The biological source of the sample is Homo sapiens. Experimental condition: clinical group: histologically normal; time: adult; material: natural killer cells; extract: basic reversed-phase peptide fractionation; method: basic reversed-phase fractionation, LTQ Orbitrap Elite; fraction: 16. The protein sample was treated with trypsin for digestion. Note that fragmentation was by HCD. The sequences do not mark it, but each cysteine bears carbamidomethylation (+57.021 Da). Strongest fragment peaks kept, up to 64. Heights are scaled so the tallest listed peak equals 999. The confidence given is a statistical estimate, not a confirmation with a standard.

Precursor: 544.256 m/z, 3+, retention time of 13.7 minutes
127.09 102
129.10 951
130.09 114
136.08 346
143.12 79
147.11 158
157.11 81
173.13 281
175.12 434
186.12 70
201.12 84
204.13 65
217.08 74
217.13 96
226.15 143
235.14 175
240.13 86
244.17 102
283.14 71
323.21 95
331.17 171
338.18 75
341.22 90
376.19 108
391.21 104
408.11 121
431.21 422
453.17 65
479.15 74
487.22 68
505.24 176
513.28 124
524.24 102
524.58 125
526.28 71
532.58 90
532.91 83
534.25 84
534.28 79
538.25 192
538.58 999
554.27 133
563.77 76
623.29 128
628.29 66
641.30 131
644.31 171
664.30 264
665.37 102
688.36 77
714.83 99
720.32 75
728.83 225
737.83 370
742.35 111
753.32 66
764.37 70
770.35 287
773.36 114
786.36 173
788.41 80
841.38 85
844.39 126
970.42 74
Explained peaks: 175.12 y1 +R, 376.19 y3 +SN, 505.24 y4 +E, 331.17 y5²⁺ +R, 431.21 y7²⁺ +AE, 664.30 y11²⁺, 737.83 y12²⁺ +F, 391.21 b3 +RFS, 554.27 b4 +Y, 641.30 b5 +S, 770.35 b6 +E, 841.38 b7 +A, 970.42 b8 +E, 563.77 b9²⁺ +R, 628.29 b10²⁺ +E, 728.83 b12²⁺ +SN, 157.11 y1-H2O, 487.22 y4-H2O, 644.31 y5-NH3, 773.36 y6-NH3, 844.39 y7-NH3, 623.29 b5-H2O, 753.32 b6-NH3, 720.32 b12-NH3²⁺, 526.28 a4, 742.35 a6, 538.25 p-H2O³⁺, 538.58 p-NH3³⁺, 217.08 int. SE, 136.08 imm Y
Putative peptide: RFSYSEAERESNR, probability 99%
Modified residues: none
Elemental formula: C67H103N23O25
Monoisotopic mass: 1629.7495 Da
Bonds covered: 11 of 12
Source protein: Long-chain fatty acid transport protein 3 (SLC27A3, Q5K4L6)
Taxon: Homo sapiens